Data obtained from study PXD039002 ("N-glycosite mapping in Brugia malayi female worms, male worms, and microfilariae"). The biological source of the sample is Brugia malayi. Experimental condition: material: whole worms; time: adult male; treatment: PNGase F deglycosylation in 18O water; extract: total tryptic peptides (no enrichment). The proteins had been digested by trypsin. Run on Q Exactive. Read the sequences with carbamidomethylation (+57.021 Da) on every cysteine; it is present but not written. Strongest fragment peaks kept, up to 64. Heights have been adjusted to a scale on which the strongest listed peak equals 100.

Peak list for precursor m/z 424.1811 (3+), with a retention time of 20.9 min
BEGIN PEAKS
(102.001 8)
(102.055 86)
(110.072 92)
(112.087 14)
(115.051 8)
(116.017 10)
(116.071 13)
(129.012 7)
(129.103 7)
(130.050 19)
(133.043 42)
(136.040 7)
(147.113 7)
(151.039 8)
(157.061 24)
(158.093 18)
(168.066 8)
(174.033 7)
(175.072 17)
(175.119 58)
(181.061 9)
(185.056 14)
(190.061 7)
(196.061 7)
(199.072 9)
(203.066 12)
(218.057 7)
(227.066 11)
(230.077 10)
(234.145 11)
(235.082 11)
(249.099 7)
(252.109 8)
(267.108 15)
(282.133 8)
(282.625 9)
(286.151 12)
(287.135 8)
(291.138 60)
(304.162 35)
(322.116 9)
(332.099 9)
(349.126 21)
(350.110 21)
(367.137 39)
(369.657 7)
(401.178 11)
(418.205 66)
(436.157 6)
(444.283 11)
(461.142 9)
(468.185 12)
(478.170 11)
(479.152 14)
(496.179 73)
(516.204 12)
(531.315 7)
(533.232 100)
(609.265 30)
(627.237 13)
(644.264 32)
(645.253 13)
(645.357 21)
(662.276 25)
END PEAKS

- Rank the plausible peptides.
  DNHELEDNER - firm, 99%

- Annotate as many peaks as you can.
  imm E at 102.055, imm H at 110.072, imm R-NH3 at 112.087, y_1-NH3 at 158.093, y_1 at 175.119, b_2 at 230.077, int HE-H2O at 249.099, int NH at 252.109, int HE at 267.108, y_2-H2O at 286.151, y_2-NH3 at 287.135, y_2 at 304.162, b_3-H2O at 349.126, b_3-NH3 at 350.110, b_3 at 367.137, b_6++ at 369.657, y_3-NH3 at 401.178, y_3 at 418.205, a_4 at 468.185, b_4-H2O at 478.170, b_4-NH3 at 479.152, b_4 at 496.179, y_4-NH3 at 516.204, y_4 at 533.232, b_5 at 609.265, y_5-H2O at 644.264, y_5-NH3 at 645.253, y_5 at 662.276

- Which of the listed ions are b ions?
  b2, b3, b4, b5 and b6.

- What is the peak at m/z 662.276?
  That's y_5 at m/z 662.276, in other words the last 5 residues (EDNER), charge 1+.